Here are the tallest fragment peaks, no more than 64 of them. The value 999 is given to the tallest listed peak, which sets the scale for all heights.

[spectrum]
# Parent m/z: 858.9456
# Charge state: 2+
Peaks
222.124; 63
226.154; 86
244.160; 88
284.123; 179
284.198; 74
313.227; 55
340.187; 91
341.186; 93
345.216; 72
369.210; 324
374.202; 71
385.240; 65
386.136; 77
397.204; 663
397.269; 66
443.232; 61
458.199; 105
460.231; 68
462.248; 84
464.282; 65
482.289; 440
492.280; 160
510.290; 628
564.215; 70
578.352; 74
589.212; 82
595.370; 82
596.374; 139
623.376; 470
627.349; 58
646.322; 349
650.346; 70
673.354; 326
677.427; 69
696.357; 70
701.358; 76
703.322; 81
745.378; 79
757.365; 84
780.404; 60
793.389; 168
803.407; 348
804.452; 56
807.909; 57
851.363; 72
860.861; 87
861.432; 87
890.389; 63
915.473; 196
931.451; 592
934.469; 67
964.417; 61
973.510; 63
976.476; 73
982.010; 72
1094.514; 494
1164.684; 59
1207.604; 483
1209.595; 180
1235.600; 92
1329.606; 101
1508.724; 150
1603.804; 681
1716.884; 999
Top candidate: LPEGLLYEGVWDTPK [firm]
Modifications: none
Formula: C81H121N17O24
Monoisotopic mass: 1715.8770 Da
Explained intensity: 64%
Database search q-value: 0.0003
Taxon: Mus musculus
Order not fixed by the main ion series: P2-E3, T13-K15
Peaks accounted for: 226.154 (y2-18), 284.123 (internal PEG), 284.198 (internal GLL), 340.187 (b3), 345.216 (y3), 369.210 (a4), 397.204 (b4), 460.231 (y4), 492.280 (b5-18), 510.290 (b5), 623.376 (b6), 646.322 (y5), 673.354 (internal PEGLLY), 745.378 (y6), 793.389 (y14-18^2), 915.473 (b8), 931.451 (y8), 1094.514 (y9), 1207.604 (y10), 1603.804 (y14), 1716.884 (p)

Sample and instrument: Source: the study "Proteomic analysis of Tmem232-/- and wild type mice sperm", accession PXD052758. The analysed material came from Mus musculus. Conditions of this sample: material: sperm from caudal epididymis; time: 8 weeks old; multiplexed genotypes: Tmem232 knockout and wild type. Protein cleavage by trypsin. Instrument | timsTOF Pro. Fragments with a clear isotope pattern were recalculated as singly charged ions.